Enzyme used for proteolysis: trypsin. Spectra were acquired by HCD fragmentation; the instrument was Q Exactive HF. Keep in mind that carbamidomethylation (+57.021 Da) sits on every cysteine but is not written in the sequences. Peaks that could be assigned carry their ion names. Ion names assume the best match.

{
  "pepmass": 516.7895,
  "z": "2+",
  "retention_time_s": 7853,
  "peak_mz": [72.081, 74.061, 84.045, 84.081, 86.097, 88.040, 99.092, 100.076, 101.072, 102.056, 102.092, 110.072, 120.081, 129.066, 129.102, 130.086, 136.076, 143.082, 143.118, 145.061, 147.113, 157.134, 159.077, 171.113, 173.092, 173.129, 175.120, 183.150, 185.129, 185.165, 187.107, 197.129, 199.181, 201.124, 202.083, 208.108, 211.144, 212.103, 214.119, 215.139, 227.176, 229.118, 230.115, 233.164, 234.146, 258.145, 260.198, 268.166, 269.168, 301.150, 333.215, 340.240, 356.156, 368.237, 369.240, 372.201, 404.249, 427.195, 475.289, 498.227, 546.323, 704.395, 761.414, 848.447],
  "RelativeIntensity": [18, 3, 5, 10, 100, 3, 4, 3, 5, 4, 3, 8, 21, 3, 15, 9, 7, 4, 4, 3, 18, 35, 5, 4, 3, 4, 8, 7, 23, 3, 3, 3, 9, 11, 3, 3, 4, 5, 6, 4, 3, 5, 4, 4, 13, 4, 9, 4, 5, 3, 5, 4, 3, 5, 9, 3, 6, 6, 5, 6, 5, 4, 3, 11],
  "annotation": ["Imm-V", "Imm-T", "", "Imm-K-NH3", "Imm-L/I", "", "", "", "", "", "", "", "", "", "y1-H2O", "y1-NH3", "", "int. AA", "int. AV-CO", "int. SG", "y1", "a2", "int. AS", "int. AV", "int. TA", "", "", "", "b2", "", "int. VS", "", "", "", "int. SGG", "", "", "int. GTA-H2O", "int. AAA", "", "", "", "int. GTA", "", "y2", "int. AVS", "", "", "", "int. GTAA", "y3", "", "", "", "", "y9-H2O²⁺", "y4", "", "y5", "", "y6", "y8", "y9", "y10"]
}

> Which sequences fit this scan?
LASGGTAAAVSK
Est. probability: 99%

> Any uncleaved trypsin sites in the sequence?
Zero missed sites.

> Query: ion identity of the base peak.
The ion at m/z 86.097 is Imm-L/I, corresponding to the immonium ion of leucine or isoleucine.

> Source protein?
ADP/ATP translocase (ant-1.4, G5EFU2, Caenorhabditis elegans), residues 29 to 40 (not unique: other genes encoding it, 3).

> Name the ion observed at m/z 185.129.
The peak at m/z 185.129 is b2: the first 2 residues (LA), charge 1+.